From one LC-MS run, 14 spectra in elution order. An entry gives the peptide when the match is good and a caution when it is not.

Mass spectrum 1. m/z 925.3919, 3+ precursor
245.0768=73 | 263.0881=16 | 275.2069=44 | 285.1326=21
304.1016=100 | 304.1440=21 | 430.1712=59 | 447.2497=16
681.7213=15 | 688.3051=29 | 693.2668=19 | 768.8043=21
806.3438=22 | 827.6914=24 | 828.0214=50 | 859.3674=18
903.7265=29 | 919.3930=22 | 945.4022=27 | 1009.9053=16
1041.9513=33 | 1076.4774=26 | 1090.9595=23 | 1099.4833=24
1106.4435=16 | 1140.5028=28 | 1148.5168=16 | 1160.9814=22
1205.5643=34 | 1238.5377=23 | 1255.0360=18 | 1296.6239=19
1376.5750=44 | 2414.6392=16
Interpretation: YEHFDKGDYQDHGNYFM[Oxidation]YGDKK with an M+1 precursor, uncertain; alternatively YEHFDKGDYQ[Deamidated]DHGNYFM[Oxidation]YGDKK, outside chance
Interpreted peaks (best match): 275.21 = y2; 430.17 = b3; 447.25 = y4; 688.31 = y11 2+; 827.69 = y20 3+; 828.02 = y20 3+ isotope; 859.37 = b7-H2O; 903.73 = prec-CH4SO 3+; 919.39 = prec-NH3 3+; 1238.54 = y10

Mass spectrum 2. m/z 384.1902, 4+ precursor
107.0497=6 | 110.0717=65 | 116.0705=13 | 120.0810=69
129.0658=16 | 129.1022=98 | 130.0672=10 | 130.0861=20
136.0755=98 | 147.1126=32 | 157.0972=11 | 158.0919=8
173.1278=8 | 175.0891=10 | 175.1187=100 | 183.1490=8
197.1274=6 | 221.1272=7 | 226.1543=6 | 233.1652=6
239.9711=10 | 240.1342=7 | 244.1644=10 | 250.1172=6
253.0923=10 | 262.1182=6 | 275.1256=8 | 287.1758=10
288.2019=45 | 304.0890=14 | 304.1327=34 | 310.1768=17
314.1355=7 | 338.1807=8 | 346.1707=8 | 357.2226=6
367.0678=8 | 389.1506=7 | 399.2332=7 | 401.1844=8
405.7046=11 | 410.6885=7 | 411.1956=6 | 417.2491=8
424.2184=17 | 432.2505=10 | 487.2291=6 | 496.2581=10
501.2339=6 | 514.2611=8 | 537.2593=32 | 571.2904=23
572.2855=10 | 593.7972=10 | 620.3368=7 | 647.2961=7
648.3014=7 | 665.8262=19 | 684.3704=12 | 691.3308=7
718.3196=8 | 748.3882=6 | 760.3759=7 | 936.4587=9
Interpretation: MAGSLHDHIFNYK with an M+1 precursor, secure
Interpreted peaks: 110.07 = immonium H; 120.08 = immonium F; 129.10 = y1-H2O; 130.09 = y1-NH3; 136.08 = immonium Y; 147.11 = y1; 175.09 = a2; 310.18 = y2; 338.18 = SLH internal; 424.22 = y3; 537.26 = y8 2+; 571.29 = y4; 593.80 = y9 2+; 665.83 = y11 2+; 684.37 = y5; 936.46 = y7

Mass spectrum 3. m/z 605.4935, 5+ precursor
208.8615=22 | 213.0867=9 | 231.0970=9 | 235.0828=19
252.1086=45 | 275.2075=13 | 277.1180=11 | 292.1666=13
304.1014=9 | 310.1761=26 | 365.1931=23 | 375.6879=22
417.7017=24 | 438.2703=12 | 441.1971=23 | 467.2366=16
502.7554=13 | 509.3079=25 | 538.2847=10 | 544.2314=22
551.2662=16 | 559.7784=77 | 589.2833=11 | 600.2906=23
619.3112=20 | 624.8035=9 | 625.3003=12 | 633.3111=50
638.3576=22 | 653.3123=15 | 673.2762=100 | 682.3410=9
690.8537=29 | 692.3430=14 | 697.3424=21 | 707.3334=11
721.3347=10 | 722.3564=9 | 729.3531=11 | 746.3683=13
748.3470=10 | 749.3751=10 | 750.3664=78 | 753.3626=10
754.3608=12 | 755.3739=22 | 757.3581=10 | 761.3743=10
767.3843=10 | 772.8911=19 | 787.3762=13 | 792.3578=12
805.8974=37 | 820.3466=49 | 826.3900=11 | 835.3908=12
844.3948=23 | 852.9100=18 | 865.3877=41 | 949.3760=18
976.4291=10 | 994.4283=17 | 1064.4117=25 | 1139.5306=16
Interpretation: NHIFGQHVANFM[Oxidation]TELKEQDEEAYKK with an M+1 precursor, secure
Interpreted peaks: 213.09 = TE-H2O internal; 231.10 = TE internal; 235.08 = b2-NH3; 252.11 = b2; 275.21 = y2; 292.17 = YK internal; 365.19 = b3; 375.69 = y6-NH3 2+; 417.70 = b7 2+; 438.27 = y3; 467.24 = b8 2+; 502.76 = b9 2+; 509.31 = y4; 551.27 = b5-H2O; 559.78 = b10 2+; 624.80 = b11-NH3 2+; 625.30 = y10-H2O 2+; 633.31 = b11 2+; 682.34 = y11-NH3 2+; 690.85 = y11 2+; 697.34 = b6; 746.37 = y12-H2O 2+; 748.35 = b13-H2O 2+; 749.38 = y6-H2O; 750.37 = y6-NH3; 755.37 = y12 2+; 757.36 = b13 2+; 805.90 = y13 2+; 865.39 = y7-NH3

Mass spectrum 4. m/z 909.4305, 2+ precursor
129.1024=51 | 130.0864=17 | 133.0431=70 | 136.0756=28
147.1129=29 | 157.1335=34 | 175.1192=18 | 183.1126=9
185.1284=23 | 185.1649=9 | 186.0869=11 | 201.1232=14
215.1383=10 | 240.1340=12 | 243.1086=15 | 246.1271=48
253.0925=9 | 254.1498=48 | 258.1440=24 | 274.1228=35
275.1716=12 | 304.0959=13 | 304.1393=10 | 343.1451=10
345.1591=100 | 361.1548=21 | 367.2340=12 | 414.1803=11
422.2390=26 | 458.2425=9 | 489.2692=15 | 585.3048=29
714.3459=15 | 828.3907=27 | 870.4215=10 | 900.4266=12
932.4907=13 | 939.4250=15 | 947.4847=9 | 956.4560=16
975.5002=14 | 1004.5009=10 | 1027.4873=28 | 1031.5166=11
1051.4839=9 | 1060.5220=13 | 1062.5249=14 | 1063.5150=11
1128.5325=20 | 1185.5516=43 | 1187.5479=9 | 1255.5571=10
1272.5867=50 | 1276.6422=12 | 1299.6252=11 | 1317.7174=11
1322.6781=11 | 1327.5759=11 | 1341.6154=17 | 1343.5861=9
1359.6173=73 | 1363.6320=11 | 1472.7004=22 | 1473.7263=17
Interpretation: AIC[Carbamidomethyl]LSSGTAQNEYFQK with an M+1 precursor, secure
Interpreted peaks: 129.10 = y1-H2O; 130.09 = y1-NH3; 133.04 = immonium C(cam); 136.08 = immonium Y; 147.11 = y1; 157.13 = a2; 183.11 = LS-H2O internal; 185.13 = b2; 201.12 = LS internal; 243.11 = QN internal; 246.13 = IC[Carbamidomethyl]-CO internal; 258.14 = y2-NH3; 274.12 = IC[Carbamidomethyl] internal; 275.17 = y2; 343.15 = C[Carbamidomethyl]LS-H2O internal; 345.16 = b3; 361.15 = C[Carbamidomethyl]LS internal; 422.24 = y3; 458.24 = b4; 585.30 = y4; 714.35 = y5; 828.39 = y6; 939.43 = y7-NH3; 956.46 = y7; 1027.49 = y8; 1128.53 = y9; 1185.55 = y10; 1255.56 = y11-NH3; 1272.59 = y11; 1341.62 = y12-H2O; 1359.62 = y12; 1472.70 = y13

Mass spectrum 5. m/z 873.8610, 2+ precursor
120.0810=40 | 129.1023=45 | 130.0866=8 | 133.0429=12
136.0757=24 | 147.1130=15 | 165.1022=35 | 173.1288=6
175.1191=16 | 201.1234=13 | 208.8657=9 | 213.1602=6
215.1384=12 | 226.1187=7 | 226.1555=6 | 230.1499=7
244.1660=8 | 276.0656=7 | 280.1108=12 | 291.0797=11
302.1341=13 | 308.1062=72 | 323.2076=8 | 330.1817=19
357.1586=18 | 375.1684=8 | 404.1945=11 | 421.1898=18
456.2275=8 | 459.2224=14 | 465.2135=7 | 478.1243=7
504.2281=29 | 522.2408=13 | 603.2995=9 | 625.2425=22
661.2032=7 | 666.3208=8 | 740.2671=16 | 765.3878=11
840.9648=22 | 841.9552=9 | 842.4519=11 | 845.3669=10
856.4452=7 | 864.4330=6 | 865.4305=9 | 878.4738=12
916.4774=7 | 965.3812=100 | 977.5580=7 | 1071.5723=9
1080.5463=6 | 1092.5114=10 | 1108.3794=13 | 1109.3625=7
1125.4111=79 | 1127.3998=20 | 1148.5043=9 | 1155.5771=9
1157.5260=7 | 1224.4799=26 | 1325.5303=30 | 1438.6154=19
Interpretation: FC[Carbamidomethyl]LTVC[Carbamidomethyl]PQDC[Carbamidomethyl]C[Carbamidomethyl]SAK with an M+1 precursor, secure
Interpreted peaks: 120.08 = immonium F; 129.10 = y1-H2O; 130.09 = y1-NH3; 133.04 = immonium C(cam); 147.11 = y1; 201.12 = y2-NH3; 215.14 = LT internal; 226.12 = PQ internal; 276.07 = DC[Carbamidomethyl] internal; 280.11 = a2; 308.11 = b2; 357.16 = VC[Carbamidomethyl]P internal; 375.17 = C[Carbamidomethyl]LT internal; 421.19 = b3; 465.21 = y4; 504.23 = b4-H2O; 522.24 = b4; 603.30 = b5-H2O; 625.24 = y5; 661.20 = PQDC[Carbamidomethyl]C[Carbamidomethyl] internal; 740.27 = y6; 965.38 = y8; 1108.38 = y9-NH3; 1125.41 = y9; 1224.48 = y10; 1325.53 = y11; 1438.62 = y12

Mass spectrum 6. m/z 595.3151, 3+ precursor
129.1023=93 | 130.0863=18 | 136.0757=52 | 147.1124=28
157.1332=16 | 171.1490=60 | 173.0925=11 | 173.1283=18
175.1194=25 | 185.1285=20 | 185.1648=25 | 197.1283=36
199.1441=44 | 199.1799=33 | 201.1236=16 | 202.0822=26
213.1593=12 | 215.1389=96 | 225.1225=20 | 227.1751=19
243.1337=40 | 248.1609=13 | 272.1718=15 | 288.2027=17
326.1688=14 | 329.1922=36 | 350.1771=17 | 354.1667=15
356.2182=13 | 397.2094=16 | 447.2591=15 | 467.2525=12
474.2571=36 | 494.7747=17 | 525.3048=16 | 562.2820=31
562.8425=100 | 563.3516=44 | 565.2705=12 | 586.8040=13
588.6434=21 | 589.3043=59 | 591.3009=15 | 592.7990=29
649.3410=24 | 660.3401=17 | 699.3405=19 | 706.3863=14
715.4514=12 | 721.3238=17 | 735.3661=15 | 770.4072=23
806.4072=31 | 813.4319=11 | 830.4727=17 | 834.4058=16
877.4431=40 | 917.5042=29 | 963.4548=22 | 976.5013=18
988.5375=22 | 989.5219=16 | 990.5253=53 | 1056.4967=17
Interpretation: ELELLKDELHDAQTK with an M+2 precursor, secure
Interpreted peaks: 129.10 = y1-H2O; 130.09 = y1-NH3; 147.11 = y1; 215.14 = a2; 225.12 = b2-H2O; 243.13 = b2; 248.16 = y2; 350.18 = y6 2+; 354.17 = b3-H2O; 356.22 = LEL internal; 447.26 = y4; 467.25 = b4-H2O; 562.28 = y5; 588.64 = prec-H2O 3+; 592.80 = y10 2+; 649.34 = y11 2+; 699.34 = y6; 770.41 = y13 2+; 1056.50 = y9

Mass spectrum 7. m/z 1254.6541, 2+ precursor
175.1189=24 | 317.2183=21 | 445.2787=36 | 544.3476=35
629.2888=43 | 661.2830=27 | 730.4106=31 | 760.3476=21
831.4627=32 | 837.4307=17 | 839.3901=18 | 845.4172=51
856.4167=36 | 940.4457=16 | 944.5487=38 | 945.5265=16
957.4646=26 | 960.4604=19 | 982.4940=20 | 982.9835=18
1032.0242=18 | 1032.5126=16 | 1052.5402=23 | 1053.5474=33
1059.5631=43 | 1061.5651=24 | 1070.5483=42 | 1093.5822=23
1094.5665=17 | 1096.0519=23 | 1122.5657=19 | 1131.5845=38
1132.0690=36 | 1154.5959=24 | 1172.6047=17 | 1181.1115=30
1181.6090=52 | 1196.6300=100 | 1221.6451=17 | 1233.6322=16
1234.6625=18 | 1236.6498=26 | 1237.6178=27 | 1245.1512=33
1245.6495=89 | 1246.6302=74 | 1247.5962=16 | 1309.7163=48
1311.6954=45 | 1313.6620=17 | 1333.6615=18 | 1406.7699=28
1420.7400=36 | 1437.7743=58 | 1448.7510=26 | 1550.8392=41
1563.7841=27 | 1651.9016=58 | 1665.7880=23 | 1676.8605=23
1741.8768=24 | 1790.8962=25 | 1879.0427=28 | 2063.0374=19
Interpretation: AKADQDNLTIQIHDLTGEVQAVK with an M+1 precursor, secure
Interpreted peaks: 317.22 = y3; 445.28 = y4; 544.35 = y5; 629.29 = b6; 730.41 = y7; 831.46 = y8; 839.39 = b8-NH3; 856.42 = b8; 940.45 = b9-NH3; 944.55 = y9; 957.46 = b9; 982.49 = b18 2+; 1032.02 = b19 2+; 1052.54 = b10-H2O; 1053.55 = b10-H2O isotope; 1059.56 = y10; 1061.57 = y19 2+; 1070.55 = b10; 1096.05 = b20 2+; 1122.57 = b21-H2O 2+; 1131.58 = b21 2+; 1154.60 = y21 2+; 1172.60 = b22-NH3 2+; 1181.11 = b22 2+; 1181.61 = b22 2+ isotope; 1196.63 = y11; 1245.15 = prec-H2O 2+; 1245.65 = prec-NH3 2+; 1309.72 = y12; 1311.70 = b12; 1420.74 = y13-NH3; 1437.77 = y13; 1448.75 = b13; 1550.84 = y14; 1563.78 = b14; 1651.90 = y15; 1676.86 = b15; 1879.04 = y17; 2063.04 = b19

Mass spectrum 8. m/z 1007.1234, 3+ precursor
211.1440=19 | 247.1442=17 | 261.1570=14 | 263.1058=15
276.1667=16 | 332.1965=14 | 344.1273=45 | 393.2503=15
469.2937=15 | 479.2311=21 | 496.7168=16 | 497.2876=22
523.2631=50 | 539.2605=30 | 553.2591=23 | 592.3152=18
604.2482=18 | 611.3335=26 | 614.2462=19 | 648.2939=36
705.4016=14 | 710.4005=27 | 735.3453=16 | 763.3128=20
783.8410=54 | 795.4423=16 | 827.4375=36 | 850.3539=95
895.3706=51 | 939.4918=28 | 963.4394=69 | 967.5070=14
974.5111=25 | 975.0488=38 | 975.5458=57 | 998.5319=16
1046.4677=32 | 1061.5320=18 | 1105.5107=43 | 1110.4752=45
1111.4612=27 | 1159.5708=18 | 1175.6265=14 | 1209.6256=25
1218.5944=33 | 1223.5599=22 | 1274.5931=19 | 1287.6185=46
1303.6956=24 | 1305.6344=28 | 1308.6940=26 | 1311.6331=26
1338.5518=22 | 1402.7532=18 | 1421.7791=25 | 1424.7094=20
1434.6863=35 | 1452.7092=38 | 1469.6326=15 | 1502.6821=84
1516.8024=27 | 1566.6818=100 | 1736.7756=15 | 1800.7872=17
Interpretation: ASVHQPDC[Carbamidomethyl]PLLSFPMDIM[Oxidation]ISDNEETR with an M+1 precursor, secure
Interpreted peaks: 211.14 = PL internal; 276.17 = y2; 344.13 = PMD internal; 496.72 = b9 2+; 523.26 = b5; 553.26 = b10 2+; 604.25 = PMDIM[Oxidation] internal; 648.29 = y5; 735.35 = b7; 783.84 = y13 2+; 850.35 = y7; 895.37 = b8; 963.44 = y8; 1105.51 = b10; 1110.48 = y9; 1218.59 = b11; 1223.56 = y10; 1274.59 = y11-CH4SO; 1287.62 = b12-H2O; 1305.63 = b12; 1434.69 = b13-H2O; 1469.63 = y12; 1502.68 = y13-CH4SO; 1566.68 = y13; 1736.78 = y15-CH4SO; 1800.79 = y15

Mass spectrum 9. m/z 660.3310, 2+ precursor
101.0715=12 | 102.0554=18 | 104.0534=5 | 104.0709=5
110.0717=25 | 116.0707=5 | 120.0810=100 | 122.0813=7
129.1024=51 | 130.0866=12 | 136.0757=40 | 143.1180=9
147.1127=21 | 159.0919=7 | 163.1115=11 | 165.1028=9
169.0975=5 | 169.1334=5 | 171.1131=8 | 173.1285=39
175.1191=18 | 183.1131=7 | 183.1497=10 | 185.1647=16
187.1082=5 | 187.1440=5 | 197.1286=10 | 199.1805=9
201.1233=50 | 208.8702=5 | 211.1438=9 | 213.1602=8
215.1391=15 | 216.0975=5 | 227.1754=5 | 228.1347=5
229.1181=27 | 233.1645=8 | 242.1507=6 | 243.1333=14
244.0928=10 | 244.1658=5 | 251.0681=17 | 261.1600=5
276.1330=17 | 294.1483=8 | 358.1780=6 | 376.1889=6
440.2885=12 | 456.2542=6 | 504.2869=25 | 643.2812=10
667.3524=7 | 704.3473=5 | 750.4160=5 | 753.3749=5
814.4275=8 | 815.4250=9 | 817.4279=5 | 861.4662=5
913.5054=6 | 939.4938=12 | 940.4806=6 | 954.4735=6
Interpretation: DLFQFYPLM[Oxidation]K with an M+2 precursor, probable
Interpreted peaks: 101.07 = immonium Q; 104.05 = immonium M; 120.08 = immonium F; 129.10 = y1-H2O; 130.09 = y1-NH3; 136.08 = immonium Y; 147.11 = y1; 201.12 = a2; 229.12 = b2; 294.15 = y2; 358.18 = b3-H2O; 376.19 = b3; 440.29 = y4-CH4SO; 504.29 = y4; 667.35 = y5; 750.42 = y6-CH4SO; 814.43 = y6; 815.43 = y6 isotope

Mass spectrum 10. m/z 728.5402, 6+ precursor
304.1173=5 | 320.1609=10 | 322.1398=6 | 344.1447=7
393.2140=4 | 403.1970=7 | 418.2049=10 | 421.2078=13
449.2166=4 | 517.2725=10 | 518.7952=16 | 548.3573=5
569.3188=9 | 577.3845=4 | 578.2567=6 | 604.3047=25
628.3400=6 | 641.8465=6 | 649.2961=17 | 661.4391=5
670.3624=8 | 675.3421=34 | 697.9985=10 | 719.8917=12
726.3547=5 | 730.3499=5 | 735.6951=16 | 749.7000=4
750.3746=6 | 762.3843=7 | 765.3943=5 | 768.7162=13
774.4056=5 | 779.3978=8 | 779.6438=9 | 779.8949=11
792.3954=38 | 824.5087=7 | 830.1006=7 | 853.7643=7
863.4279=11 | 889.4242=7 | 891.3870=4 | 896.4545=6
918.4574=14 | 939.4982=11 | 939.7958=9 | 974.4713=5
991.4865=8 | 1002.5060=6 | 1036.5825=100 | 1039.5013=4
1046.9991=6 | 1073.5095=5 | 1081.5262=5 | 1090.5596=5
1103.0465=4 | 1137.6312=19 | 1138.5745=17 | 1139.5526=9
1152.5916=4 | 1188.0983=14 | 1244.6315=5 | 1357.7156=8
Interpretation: KHEAFESDLAAHQDRVEQIVAIAQELNALGYSGVASVNER with an M+1 precursor, favoured; alternatively KHEAFESDLAAHQDRVEQIVAIAQELN[Deamidated]ALGYSGVASVNER, outside chance
Interpreted peaks (best match): 418.20 = y3; 421.21 = LGYS internal; 449.22 = b4-NH3; 517.27 = y4; 604.30 = y5; 675.34 = y6; 698.00 = b18 3+; 735.70 = b19 3+; 768.72 = b20 3+; 774.41 = y7; 792.40 = b21 3+; 853.76 = b23 3+; 896.45 = b24 3+; 918.46 = y9; 1081.53 = y10; 1103.05 = b19 2+; 1188.10 = b21 2+; 1244.63 = b22 2+

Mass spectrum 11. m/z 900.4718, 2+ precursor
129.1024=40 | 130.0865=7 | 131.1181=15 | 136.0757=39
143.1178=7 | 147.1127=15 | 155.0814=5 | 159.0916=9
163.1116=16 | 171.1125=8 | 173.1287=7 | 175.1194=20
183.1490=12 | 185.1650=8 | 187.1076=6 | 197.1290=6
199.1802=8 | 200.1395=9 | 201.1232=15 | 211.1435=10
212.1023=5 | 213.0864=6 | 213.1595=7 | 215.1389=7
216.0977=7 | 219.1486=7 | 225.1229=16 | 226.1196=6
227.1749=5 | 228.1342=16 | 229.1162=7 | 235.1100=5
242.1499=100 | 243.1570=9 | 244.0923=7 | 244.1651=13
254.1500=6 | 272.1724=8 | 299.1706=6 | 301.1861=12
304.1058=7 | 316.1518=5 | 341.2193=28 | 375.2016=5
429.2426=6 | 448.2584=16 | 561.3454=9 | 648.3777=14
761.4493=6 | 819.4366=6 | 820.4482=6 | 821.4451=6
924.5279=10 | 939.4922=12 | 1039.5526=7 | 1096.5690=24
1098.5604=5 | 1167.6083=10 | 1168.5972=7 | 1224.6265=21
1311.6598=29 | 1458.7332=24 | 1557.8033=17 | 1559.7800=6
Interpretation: IQVFSGAGDYLSLFGPK with an M+1 precursor, secure
Interpreted peaks: 129.10 = y1-H2O; 130.09 = y1-NH3; 136.08 = immonium Y; 147.11 = y1; 155.08 = GP internal; 173.13 = LS-CO internal; 200.14 = QV-CO internal; 201.12 = LS internal; 216.10 = SGA internal; 225.12 = b2-NH3; 228.13 = QV internal; 235.11 = FS internal; 242.15 = b2; 244.09 = AGD internal; 244.17 = y2; 301.19 = y3; 341.22 = b3; 375.20 = QVF internal; 448.26 = y4; 561.35 = y5; 648.38 = y6; 761.45 = y7; 924.53 = y8; 1039.55 = y9; 1096.57 = y10; 1167.61 = y11; 1224.63 = y12; 1311.66 = y13; 1458.73 = y14; 1557.80 = y15

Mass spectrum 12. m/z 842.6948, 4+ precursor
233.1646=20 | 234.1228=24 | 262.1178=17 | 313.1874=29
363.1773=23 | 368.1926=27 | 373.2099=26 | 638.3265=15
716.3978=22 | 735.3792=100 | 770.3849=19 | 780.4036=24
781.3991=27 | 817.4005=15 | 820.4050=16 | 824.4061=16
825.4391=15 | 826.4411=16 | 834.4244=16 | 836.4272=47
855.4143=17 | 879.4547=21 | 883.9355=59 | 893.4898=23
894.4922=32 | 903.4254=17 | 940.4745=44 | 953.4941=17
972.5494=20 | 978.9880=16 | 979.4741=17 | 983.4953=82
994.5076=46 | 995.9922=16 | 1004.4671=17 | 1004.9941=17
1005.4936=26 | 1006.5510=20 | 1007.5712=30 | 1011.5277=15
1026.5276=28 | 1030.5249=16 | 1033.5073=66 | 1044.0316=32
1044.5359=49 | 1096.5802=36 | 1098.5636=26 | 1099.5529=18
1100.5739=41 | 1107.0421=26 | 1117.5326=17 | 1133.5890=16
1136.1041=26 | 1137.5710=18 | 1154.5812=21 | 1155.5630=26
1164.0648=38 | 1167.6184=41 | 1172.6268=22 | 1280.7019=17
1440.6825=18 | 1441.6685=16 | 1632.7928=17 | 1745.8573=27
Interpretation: KLFIGGLNEEASEEDIKNVLAIFTPHQPEK with an M+1 precursor, probable
Interpreted peaks: 363.18 = PHQ internal; 368.19 = y6 2+; 373.21 = y3; 638.33 = y5; 735.38 = y6; 836.43 = y7; 972.55 = b9; 983.50 = y8; 994.51 = b18 2+; 1044.03 = b19 2+; 1044.54 = b19 2+ isotope; 1096.58 = y9; 1100.57 = b20 2+; 1133.59 = y20 2+; 1136.10 = b21 2+; 1167.62 = y10; 1172.63 = b11; 1280.70 = y11; 1632.79 = b15; 1745.86 = b16

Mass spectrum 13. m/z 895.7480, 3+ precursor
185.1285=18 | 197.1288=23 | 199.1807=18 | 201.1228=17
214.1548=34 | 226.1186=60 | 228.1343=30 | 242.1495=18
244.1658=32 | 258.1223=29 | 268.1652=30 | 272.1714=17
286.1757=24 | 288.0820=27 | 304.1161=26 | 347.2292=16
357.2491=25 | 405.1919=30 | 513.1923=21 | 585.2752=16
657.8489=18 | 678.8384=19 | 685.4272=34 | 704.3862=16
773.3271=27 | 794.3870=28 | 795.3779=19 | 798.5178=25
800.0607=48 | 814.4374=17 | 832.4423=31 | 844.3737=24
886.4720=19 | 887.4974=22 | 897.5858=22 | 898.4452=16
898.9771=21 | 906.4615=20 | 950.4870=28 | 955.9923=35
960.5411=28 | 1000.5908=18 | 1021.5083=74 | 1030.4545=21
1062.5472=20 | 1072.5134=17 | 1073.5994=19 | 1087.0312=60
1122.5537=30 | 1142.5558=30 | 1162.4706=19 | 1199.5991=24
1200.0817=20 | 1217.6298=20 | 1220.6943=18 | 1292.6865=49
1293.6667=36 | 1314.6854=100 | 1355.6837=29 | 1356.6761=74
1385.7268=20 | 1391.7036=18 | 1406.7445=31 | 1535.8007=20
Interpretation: LNFVDFATGSLGQGLSC[Carbamidomethyl]AAGMAYM[Oxidation]GK with an M+3 precursor, outside chance; alternatively LNFVDFATGSLGQ[Deamidated]GLSC[Carbamidomethyl]AAGMAYM[Oxidation]GK with an M+2 precursor, outside chance; alternatively LN[Deamidated]FVDFATGSLGQGLSC[Carbamidomethyl]AAGMAYM[Oxidation]GK with an M+2 precursor, outside chance
Interpreted peaks (best match): 228.13 = b2; 585.28 = y5; 773.33 = y7; 844.37 = y8; 1162.47 = y11

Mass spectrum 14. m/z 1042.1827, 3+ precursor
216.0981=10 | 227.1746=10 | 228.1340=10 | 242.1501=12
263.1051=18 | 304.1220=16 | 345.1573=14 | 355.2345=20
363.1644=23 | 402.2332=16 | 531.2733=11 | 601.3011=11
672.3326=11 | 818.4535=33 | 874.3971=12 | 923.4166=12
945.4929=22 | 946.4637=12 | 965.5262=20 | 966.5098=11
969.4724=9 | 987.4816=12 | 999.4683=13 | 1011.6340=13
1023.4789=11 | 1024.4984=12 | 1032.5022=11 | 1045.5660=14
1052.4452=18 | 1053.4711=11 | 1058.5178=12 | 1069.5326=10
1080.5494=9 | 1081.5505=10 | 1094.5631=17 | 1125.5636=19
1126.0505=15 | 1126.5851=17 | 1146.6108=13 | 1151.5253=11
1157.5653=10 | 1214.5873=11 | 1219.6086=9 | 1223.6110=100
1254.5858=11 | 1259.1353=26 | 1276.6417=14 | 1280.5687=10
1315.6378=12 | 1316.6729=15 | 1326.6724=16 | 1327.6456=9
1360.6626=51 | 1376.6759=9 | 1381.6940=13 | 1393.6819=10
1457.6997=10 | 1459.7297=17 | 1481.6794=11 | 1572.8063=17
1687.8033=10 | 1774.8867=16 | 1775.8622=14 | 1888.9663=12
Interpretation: FSQMLAPVFEQASDLVHEEFPSGVVFGR with an M+1 precursor, probable
Interpreted peaks: 345.16 = b3-H2O; 363.16 = b3; 601.30 = PVFEQ internal; 672.33 = y12-NH3 2+; 818.45 = y8; 965.53 = y9; 987.48 = y18 2+; 1094.56 = y10; 1125.56 = y20 2+; 1214.59 = y22-H2O 2+; 1223.61 = y11; 1259.14 = y23 2+; 1360.66 = y12; 1459.73 = y13; 1572.81 = y14; 1774.89 = y16

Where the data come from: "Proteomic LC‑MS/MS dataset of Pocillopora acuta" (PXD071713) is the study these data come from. The sample derives from Pocillopora acuta. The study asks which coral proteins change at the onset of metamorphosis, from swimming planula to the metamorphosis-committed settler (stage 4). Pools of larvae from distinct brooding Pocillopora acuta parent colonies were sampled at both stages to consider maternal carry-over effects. The sample: material: whole larvae (pool of 10); time: stage 4 settler. Digested with trypsin. How were the spectra acquired? On Q Exactive HF, using HCD.